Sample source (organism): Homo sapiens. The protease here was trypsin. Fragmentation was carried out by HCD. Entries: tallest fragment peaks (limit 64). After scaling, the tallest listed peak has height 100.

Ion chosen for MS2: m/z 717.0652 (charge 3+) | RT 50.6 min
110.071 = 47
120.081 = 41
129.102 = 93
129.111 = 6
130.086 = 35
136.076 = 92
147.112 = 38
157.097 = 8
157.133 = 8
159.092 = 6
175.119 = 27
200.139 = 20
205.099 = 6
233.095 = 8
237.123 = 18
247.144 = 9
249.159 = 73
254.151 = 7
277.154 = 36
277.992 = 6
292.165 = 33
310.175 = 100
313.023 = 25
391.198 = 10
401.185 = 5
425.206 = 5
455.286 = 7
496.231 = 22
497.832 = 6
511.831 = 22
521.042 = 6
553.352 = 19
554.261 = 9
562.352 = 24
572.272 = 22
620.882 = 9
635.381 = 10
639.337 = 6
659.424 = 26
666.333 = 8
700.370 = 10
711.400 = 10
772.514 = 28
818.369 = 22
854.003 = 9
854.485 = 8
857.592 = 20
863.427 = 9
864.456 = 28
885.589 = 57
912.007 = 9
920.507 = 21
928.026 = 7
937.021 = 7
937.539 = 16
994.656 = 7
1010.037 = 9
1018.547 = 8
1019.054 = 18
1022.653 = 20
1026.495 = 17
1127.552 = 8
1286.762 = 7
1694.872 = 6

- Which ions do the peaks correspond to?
  * 147.11 = y1
* 310.18 = y2
* 425.21 = y3
* 572.27 = y4
* 700.37 = y5
* 863.43 = y6
* 1026.50 = y7
* 1127.55 = y8
* 937.02 = y14(2+)
* 1018.55 = y15(2+)
* 277.15 = b2
* 659.42 = b5
* 772.51 = b6
* 885.59 = b7
* 1022.65 = b8
* 511.83 = b8(2+)
* 562.35 = b9(2+)
* 1286.76 = b10
* 920.51 = b14(2+)
* 129.10 = y1-H2O
* 130.09 = y1-NH3
* 292.17 = y2-H2O
* 554.26 = y4-H2O
* 928.03 = y14-H2O(2+)
* 1010.04 = y15-NH3(2+)
* 553.35 = b9-H2O(2+)
* 635.38 = b10-NH3(2+)
* 854.00 = b13-H2O(2+)
* 854.49 = b13-NH3(2+)
* 912.01 = b14-NH3(2+)
* 249.16 = a2
* 857.59 = a7
* 994.66 = a8
* 711.40 = prec-NH3(3+)
* 391.20 = int. KFD
* 110.07 = immonium H
* 120.08 = immonium F
* 136.08 = immonium Y
* 1019.05 = y15(2+)+i

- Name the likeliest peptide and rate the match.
  1. IYLLRILHTYYKFDYK 99%

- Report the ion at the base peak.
  The signal at m/z 310.175 corresponds to y2, namely the last 2 residues (YK), charge 1+.

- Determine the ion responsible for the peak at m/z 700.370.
  The ion observed at m/z 700.370 is y5. It represents the last 5 residues (KFDYK), charge 1+.